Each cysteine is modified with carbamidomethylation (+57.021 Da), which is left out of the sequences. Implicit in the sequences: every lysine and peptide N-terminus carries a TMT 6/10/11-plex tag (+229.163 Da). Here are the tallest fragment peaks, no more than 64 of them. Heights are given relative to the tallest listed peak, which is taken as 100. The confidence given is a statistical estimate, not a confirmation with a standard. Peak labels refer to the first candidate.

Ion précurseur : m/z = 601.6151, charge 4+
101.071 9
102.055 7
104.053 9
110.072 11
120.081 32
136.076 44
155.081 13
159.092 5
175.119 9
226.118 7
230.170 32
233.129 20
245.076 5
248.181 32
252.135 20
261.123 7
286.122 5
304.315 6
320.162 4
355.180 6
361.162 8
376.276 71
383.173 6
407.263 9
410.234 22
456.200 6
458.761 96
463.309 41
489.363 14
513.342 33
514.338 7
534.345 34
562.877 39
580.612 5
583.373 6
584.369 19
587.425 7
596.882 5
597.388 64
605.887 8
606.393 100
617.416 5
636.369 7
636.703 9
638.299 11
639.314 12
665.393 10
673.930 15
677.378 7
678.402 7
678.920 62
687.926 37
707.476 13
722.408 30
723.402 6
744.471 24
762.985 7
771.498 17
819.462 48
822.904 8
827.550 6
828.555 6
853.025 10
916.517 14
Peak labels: 102.055 -> immonium E, 104.053 -> immonium M, 136.076 -> immonium Y, 155.081 -> int PG, 230.170 -> whole tag, 252.135 -> int PPG, 286.122 -> int PGM, 376.276 -> y1, 383.173 -> int PPGM, 407.263 -> b3^2, 410.234 -> y6^2, 458.761 -> y7^2, 463.309 -> y2, 513.342 -> b5^2, 534.345 -> y3, 562.877 -> b6^2, 587.425 -> b1, 597.388 -> b7-H2O^2, 606.393 -> b7^2, 665.393 -> y4, 678.920 -> b8-H2O^2, 687.926 -> b8^2, 722.408 -> y5, 744.471 -> b9^2, 819.462 -> y6, 916.517 -> y7
Rank 1: KPELVVSYLPPGMASK
Estimated confidence: very strong, 99%
Modifications: only the fixed ones | Elemental formula: C103[13C]12H190N21[15N]3O28S | Mass error: +4.0 ppm | Share of listed intensity explained: 70% | Bond coverage: 13 of 15 | Protein's organism: Rattus norvegicus | Precursor neutral mass: 2402.431 Da

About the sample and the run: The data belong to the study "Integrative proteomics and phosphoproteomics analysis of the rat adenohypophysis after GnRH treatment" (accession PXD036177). The sample is from Rattus norvegicus. Cleaved with trypsin. These are HCD spectra acquired on Q Exactive HF.